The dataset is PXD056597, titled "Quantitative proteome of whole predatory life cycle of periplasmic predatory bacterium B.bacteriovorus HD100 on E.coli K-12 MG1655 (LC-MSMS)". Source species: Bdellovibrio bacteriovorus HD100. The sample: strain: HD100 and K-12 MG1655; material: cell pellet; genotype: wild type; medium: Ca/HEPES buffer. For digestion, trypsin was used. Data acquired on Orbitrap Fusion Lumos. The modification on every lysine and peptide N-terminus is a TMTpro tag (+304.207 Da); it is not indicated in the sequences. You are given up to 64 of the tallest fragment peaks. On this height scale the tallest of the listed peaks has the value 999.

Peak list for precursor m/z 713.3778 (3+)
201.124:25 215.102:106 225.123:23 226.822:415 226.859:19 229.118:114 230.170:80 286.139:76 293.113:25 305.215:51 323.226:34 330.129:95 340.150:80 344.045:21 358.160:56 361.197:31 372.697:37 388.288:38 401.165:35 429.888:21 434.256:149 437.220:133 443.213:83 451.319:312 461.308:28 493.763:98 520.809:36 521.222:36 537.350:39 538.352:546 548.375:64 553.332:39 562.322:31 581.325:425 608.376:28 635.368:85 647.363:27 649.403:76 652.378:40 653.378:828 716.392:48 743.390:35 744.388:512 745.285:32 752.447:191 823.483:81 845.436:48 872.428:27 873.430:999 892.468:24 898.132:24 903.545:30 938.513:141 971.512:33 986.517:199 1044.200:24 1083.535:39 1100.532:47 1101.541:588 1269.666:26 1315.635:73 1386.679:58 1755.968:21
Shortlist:
  EFYELDVDAVDSK, probability 0.99
Modified residues: only the fixed ones; Bond coverage: 12 of 12; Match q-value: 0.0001; Source protein: Capsular polysaccharide synthesis enzyme Cap5F (capF, Q6MME1)
Interpreted peaks: 201.12 is int. LD-CO | 215.10 is int. DV | 229.12 is int. LD | 286.14 is int. VDA | 293.11 is int. YE | 305.22 is tag ion | 330.13 is int. DVD | 340.15 is int. ELD-H2O | 358.16 is int. ELD | 401.17 is int. DVDA | 434.26 is b1+ | 443.21 is int. LDVD | 451.32 is y1+ | 521.22 is int. YELD | 538.35 is y2+ | 553.33 is a2+ | 581.33 is b2+ | 635.37 is y3-H2O+ | 653.38 is y3+ | 716.39 is a3+ | 744.39 is b3+ | 752.45 is y4+ | 823.48 is y5+ | 845.44 is a4+ | 873.43 is b4+ | 938.51 is y6+ | 986.52 is b5+ | 1083.54 is b6-H2O+ | 1101.54 is b6+ | 1315.64 is b8+ | 1386.68 is b9+